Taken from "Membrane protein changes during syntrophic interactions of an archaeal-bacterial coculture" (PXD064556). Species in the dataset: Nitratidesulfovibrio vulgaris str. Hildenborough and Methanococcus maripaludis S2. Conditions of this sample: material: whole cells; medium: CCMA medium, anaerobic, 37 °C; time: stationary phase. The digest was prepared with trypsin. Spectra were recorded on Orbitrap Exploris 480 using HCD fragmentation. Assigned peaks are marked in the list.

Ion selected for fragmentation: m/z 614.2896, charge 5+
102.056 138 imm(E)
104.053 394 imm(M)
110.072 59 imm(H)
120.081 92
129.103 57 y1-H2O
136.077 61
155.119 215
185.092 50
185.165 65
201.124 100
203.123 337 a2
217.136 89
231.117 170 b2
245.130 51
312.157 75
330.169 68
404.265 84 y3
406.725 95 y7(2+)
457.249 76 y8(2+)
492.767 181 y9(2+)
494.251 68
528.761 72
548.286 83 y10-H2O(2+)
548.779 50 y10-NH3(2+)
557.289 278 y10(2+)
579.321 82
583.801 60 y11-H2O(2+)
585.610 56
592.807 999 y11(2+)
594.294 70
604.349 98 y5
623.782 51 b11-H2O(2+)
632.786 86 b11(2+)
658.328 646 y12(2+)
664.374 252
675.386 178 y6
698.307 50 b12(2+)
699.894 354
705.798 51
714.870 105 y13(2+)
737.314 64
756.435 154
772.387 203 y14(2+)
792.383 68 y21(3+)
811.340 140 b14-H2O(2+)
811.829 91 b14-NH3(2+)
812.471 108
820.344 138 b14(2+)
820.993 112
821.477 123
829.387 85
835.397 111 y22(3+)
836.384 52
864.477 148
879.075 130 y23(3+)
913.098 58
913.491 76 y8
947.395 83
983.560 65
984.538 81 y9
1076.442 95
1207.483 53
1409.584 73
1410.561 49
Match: VMTTMETARENMEDLMAEATHAAETRK
Posterior probability: 0.99
Other candidates: none in contention
Monoisotopic mass: 3066.3879 Da | Mass error: +7.7 ppm | Explained intensity: 62% | Source protein: Uncharacterized protein (DVU_3330, Q725U5) | Position in protein: 50-76